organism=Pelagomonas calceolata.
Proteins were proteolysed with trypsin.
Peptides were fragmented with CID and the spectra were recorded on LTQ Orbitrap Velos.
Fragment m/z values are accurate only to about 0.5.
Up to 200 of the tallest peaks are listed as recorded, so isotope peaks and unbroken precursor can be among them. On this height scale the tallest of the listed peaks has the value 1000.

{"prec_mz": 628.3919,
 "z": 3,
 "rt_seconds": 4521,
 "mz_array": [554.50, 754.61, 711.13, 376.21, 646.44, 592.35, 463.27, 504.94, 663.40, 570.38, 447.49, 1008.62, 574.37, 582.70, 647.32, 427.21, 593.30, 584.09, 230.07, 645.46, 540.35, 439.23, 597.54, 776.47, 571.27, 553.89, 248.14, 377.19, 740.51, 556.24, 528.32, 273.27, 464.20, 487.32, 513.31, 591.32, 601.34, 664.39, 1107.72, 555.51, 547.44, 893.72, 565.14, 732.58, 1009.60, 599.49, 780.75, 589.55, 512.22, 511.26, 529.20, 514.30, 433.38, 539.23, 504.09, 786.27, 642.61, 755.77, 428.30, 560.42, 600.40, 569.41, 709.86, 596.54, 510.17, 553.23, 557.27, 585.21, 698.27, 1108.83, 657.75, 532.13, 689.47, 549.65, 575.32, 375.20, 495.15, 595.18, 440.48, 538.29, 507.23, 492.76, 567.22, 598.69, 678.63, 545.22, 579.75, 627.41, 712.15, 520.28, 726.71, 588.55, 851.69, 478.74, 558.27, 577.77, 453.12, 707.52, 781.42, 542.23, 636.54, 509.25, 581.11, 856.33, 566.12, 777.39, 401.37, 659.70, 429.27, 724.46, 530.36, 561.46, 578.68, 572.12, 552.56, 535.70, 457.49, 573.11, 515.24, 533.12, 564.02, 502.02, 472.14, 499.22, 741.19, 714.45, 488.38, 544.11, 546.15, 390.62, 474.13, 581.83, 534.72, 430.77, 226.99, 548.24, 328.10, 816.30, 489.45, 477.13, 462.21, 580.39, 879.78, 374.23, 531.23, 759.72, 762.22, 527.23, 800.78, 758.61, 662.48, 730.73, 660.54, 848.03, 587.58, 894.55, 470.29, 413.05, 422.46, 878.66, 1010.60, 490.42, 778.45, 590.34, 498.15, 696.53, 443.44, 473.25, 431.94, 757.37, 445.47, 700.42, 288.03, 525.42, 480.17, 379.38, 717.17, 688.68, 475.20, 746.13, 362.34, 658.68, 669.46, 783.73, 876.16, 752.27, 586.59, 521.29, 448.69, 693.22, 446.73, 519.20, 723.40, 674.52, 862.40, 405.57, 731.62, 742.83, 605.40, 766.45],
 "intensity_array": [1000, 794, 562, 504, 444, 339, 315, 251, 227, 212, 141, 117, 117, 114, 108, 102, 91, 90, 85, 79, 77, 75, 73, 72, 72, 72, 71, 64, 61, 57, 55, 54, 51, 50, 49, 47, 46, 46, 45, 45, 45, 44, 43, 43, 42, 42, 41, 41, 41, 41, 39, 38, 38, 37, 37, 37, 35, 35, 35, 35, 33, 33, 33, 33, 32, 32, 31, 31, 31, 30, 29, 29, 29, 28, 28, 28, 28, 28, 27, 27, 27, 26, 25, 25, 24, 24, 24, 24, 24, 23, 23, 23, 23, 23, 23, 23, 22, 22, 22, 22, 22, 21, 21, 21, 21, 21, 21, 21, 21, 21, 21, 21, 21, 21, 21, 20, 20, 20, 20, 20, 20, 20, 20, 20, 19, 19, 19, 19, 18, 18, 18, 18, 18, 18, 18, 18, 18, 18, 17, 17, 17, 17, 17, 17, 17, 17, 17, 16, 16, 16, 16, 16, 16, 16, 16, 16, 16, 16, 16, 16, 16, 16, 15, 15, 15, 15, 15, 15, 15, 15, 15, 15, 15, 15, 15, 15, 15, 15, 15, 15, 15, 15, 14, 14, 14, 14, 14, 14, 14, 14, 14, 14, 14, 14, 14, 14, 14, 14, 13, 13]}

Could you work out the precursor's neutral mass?
Using (m/z − 1.00728) × 3, the mass is 1882.154 Da.

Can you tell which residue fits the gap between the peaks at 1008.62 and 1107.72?
The gap is 99.10, which matches valine (V), residue mass 99.07.

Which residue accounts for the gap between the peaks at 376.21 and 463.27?
A residue mass of 87.03, that of serine (S), matches the observed gap of 87.06.

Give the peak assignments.
y1 at 376.21, y2 at 463.27, y3 at 592.35, y4 at 663.40, y5 at 776.47, b4 at 570.38, b7++ at 447.49, b8 at 1008.62, b8++ at 504.94, b9 at 1107.72, b9++ at 554.50, b11++ at 646.44, b12++ at 711.13, b13++ at 754.61, y3-H2O at 574.37, y1 iso1 at 377.19, y2 iso1 at 464.20, b4 iso1 at 571.27, y3 iso1 at 593.30, y4 iso1 at 664.39, y5 iso1 at 777.39, b8 iso1 at 1009.60, b9 iso1 at 1108.83

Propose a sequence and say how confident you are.
1) [TMT6plex]-GGLLPLIDVLAESK[TMT6plex]	99%

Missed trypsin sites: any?
No.

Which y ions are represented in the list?
y1, y2, y3, y4 and y5.

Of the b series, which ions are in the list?
b4, b7, b8, b9, b11, b12 and b13.

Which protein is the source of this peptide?
Uncharacterized protein (PECAL_6P04360, A0A8J2SWI0), residues 66 to 79.